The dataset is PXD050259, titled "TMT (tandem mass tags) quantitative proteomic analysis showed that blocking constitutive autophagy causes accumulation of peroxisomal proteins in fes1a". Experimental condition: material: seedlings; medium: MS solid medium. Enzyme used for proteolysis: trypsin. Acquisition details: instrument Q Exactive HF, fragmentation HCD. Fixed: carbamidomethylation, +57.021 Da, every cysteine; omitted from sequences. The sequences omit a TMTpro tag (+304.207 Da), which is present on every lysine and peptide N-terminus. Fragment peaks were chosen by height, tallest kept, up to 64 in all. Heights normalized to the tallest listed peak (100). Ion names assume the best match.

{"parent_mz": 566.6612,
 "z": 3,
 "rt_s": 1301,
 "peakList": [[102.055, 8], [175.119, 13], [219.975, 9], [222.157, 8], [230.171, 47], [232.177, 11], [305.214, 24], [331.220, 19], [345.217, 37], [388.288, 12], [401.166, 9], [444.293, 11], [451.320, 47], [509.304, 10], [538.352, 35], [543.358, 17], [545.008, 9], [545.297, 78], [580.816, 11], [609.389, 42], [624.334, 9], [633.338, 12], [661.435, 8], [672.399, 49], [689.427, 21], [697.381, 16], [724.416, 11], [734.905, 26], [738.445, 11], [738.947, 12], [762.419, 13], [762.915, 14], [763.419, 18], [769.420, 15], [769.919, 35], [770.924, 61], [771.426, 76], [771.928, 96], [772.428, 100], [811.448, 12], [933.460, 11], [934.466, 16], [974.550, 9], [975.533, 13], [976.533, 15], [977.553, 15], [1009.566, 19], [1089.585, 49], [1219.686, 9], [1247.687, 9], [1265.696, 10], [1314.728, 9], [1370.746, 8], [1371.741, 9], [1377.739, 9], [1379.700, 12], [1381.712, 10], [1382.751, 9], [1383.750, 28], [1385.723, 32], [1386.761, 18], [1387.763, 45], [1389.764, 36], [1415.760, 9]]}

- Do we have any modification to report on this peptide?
  No.

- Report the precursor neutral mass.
  From (m/z − 1.00728) × 3 we get 1696.962 Da.

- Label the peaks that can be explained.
  451.32	y1 +K
538.35	y2 +S
609.39	y3 +A
724.42	y4 +D
811.45	y5 +S
689.43	b3 +RVE
345.22	b3++
1089.59	b7
545.30	b7++
580.82	b8++ +A
624.33	b9++ +S
543.36	b2-NH3
672.40	b3-NH3
661.44	a3
401.17	int. PTSD
102.06	immonium E
305.21	intact tag

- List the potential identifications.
  RVEPTSDASK
Match probability: 99%
Alternative assignments: none close